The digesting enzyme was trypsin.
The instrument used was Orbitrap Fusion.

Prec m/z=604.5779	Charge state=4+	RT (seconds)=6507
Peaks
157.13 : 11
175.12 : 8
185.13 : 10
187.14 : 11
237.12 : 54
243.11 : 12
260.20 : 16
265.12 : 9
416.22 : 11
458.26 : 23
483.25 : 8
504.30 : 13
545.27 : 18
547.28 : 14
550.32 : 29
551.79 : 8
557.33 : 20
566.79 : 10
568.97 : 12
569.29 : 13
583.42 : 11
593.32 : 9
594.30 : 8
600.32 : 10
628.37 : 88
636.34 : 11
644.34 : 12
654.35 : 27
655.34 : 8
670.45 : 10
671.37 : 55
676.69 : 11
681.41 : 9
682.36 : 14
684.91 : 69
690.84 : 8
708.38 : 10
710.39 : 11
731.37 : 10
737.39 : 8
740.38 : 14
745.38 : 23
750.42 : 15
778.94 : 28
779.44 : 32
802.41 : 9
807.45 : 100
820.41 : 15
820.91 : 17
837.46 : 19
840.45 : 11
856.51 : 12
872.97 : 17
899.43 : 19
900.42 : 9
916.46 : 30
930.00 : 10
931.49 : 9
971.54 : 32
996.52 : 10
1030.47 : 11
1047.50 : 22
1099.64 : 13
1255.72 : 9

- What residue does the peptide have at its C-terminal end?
  Lysine [K].

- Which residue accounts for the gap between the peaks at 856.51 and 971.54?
  gap=115.03; residue=aspartate (D); residue mass=115.03

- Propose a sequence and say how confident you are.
  1) KDTIVNMGGMIGVKDGESPLILK - high

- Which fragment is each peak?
  260.20,y2 +LK
187.14,y3^2 +I
583.42,y5 +PL
670.45,y6 +S
856.51,y8 +GE
971.54,y9 +D
1099.64,y10 +K
550.32,y10^2
1255.72,y12 +GV
628.37,y12^2
684.91,y13^2 +I
750.42,y14^2 +M
778.94,y15^2 +G
807.45,y16^2 +G
872.97,y17^2 +M
930.00,y18^2 +N
458.26,b4
557.33,b5 +V
671.37,b6 +N
802.41,b7 +M
916.46,b9 +GG
1047.50,b10 +M
654.35,b6-NH3
899.43,b9-NH3
1030.47,b10-NH3
600.32,prec-NH3^4
779.44,y15^2+i

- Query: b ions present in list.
  b4, b5, b6, b7, b9 and b10.

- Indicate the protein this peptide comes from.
  Tryptophanase (ABID13_005285, A0A3E2VBV3, Enterocloster citroniae), residues 259 to 281.